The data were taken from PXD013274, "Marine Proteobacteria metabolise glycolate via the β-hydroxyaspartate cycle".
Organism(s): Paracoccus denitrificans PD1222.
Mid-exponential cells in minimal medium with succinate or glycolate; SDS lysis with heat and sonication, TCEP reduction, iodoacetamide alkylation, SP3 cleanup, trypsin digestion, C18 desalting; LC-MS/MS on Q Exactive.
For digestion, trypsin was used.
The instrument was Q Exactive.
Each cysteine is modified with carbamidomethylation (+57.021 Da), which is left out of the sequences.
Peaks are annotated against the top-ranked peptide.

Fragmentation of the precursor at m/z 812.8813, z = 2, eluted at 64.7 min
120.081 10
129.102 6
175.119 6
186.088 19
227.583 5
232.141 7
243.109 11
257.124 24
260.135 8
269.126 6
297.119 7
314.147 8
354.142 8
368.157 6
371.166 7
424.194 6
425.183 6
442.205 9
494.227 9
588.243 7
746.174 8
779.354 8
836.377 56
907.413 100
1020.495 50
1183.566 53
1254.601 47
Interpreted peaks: y1 = 175.12, b3 = 186.09, y2 = 232.14, b4 = 243.11, int(AGQ) = 257.12, int(GAGQ) = 314.15, b5-NH3 = 354.14, b5 = 371.17, b6-H2O = 424.19, b6 = 442.21, b7-NH3 = 588.24, y7 = 779.35, y8 = 836.38, y9 = 907.41, y10 = 1020.50, y11 = 1183.57, y12 = 1254.60
Peptide call: GGAGQAYIAGGVEMMGR, 99%
PTMs: none | Formula: C67H109N21O22S2 | Monoisotopic mass: 1623.7497 Da | Error: -1.0 ppm | Matched intensity: 86% | Protein: Acetyl-CoA acetyltransferase (Pden_2870, A1B610) | Location: 107-123 | Taxon: Paracoccus denitrificans | Order taken from the database: G1-A3, G11-M15